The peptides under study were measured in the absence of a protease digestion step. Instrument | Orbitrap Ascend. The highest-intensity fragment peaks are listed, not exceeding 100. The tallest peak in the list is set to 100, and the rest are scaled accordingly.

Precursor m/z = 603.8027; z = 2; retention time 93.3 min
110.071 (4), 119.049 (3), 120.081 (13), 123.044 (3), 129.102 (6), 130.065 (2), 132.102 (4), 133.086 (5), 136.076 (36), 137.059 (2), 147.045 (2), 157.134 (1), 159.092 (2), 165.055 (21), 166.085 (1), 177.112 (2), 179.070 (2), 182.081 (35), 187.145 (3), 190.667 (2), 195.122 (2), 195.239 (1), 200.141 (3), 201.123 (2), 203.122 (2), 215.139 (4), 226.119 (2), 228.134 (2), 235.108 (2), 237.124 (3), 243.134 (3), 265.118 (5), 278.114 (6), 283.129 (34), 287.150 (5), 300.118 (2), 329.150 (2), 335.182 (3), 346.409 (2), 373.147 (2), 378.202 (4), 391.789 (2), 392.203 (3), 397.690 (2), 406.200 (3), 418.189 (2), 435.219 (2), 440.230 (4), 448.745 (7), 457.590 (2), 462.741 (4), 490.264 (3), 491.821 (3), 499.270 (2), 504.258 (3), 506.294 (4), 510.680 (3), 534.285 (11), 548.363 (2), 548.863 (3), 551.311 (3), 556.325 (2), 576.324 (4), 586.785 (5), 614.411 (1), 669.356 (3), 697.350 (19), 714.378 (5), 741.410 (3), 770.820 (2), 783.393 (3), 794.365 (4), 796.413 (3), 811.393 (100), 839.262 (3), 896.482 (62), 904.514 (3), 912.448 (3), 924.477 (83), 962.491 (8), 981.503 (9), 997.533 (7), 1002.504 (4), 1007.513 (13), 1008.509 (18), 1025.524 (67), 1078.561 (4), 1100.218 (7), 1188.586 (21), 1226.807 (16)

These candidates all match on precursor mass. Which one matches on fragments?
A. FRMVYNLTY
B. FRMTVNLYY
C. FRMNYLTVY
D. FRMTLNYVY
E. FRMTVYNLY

A
The counts of b and y ions that match are 10 for A, 3 for B, 3 for C, 3 for D and 4 for E.

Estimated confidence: 99%
Ion assignments: 120.081 = F immonium; 136.076 = Y immonium; 182.081 = y1; 187.145 = internal LT-CO; 200.141 = internal NL-CO; 215.139 = internal LT; 228.134 = internal NL; 265.118 = y2-H2O; 278.114 = internal YN; 283.129 = y2; 287.150 = b2-NH3; 378.202 = y3-H2O; 397.690 = b6-NH3^2+; 406.200 = b6^2+; 418.189 = b3-NH3; 435.219 = b3; 462.741 = b7^2+; 490.264 = internal VYNL; 504.258 = b8-H2O^2+; 506.294 = a4; 534.285 = b4; 669.356 = a5; 697.350 = b5; 783.393 = a6; 794.365 = b6-NH3; 811.393 = b6; 896.482 = a7; 924.477 = b7; 997.533 = a8; 1007.513 = b8-H2O; 1025.524 = b8